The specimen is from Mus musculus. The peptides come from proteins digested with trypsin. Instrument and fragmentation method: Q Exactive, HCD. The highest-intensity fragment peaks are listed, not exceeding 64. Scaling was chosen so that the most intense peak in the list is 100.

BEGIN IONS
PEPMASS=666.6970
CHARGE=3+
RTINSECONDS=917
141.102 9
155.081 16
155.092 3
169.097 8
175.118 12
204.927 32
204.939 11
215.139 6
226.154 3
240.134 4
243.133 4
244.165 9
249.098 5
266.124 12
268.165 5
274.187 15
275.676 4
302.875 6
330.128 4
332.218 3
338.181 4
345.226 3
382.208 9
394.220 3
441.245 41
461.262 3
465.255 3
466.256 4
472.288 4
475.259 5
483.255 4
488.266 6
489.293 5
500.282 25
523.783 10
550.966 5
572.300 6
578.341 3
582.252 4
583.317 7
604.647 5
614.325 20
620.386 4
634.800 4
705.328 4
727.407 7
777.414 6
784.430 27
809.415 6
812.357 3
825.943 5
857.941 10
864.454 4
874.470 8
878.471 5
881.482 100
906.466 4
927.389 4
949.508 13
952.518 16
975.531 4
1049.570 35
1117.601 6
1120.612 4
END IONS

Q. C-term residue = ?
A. R = arginine.

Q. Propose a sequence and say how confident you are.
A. HQKIIEEAPAPGINPEVR, 0.99

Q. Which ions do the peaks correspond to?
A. 881.482 is y8; 441.245 is y8²⁺; 1049.570 is y10; 784.430 is y7; 500.282 is y4; 614.325 is y5; 952.518 is y9; 155.081 is int. PG; 274.187 is y2; 949.508 is b8; 266.124 is b2; 175.118 is y1; 523.783 is b9²⁺; 141.102 is int. AP-CO; 382.208 is int. PGIN; 169.097 is int. AP; 727.407 is y6; 215.139 is int. IE-CO; 1117.601 is b10; 878.471 is b7; 475.259 is b8²⁺; 268.165 is int. PGI; 249.098 is b2-NH3; 489.293 is b4-H2O; 243.133 is int. IE; 864.454 is y8-NH3; 620.386 is b5; 483.255 is y4-NH3; 330.128 is int. EEA; 240.134 is int. APA; 1120.612 is y11; 466.256 is b8-H2O²⁺; 394.220 is b3

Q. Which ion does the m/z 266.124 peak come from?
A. The peak at m/z 266.124 comes from b2, that is, the first 2 residues (HQ), charge 1+.

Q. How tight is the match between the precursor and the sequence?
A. Referenced to the computed m/z of 666.6971, the error is -0.1 ppm.

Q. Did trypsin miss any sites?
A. 1 missed, following K3.